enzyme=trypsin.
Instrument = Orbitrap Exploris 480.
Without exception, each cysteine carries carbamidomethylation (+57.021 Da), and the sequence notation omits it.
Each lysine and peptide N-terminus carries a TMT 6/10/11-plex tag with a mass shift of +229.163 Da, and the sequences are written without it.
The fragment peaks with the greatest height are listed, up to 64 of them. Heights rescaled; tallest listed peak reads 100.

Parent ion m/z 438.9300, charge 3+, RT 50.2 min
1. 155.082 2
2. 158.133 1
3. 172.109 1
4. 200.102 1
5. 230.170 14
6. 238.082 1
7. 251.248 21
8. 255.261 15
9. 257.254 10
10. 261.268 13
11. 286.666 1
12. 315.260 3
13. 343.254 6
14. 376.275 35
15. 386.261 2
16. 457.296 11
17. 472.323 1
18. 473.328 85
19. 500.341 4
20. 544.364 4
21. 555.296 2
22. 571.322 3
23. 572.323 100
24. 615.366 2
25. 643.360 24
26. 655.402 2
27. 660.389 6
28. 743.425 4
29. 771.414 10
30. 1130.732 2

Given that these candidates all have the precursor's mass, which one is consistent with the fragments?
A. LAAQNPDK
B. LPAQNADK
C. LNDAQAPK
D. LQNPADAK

C, namely LNDAQAPK. Number of matched b and y ions: 2 for A, 2 for B, 8 for C and 2 for D.

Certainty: 99%
Marked peaks: 172.109 (int AQ-CO); 200.102 (int AQ); 230.170 (intact tag); 315.260 (a(1)); 343.254 (b(1)); 376.275 (y(1)); 457.296 (b(2)); 473.328 (y(2)); 544.364 (y(3)); 555.296 (b(3)-NH3); 572.323 (b(3)); 615.366 (a(4)); 643.360 (b(4)); 655.402 (y(4)-NH3); 743.425 (a(5)); 771.414 (b(5))